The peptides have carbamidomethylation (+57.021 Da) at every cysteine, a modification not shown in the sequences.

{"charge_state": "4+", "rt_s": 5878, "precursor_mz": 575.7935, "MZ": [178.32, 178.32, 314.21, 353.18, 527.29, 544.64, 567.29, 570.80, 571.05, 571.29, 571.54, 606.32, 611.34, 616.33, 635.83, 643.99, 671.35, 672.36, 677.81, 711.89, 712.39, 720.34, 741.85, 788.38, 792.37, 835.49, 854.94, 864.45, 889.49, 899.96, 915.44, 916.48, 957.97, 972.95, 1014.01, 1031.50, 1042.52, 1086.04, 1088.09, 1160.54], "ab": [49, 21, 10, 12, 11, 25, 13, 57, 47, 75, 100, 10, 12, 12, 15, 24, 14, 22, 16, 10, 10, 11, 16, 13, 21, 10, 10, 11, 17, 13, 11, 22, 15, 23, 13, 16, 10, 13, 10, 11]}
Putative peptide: EAGLDLDGKDEHGQTFVDLIK
Chance of being right: 0.99
Mods: none | Chemical formula: C100H158N26O36 | Explained intensity: 59% | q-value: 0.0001 | Observed mass: 2299.145 Da
Labelled peaks: 835.49 y7, 643.99 y17+++, 635.83 z11++, 899.96 z16++, 1014.01 z18++, 1042.52 z19++, 616.33 c6, 788.38 c8, 916.48 c9, 1031.50 c10, 1160.54 c11, 677.81 c13++, 741.85 c14++, 792.37 c15++, 915.44 c17++, 972.95 c18++, 570.80 y10-NH3++, 353.18 b4-H2O, 571.29 prec-H2O++++, 571.54 prec-NH3++++

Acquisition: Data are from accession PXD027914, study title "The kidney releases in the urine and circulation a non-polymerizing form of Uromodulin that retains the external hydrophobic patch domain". Sample details: organism: Homo sapiens; method: Orbitrap Fusion Lumos, trypsin digest, EThcD. Peptides were produced with trypsin as the protease. Fragmented using EThcD.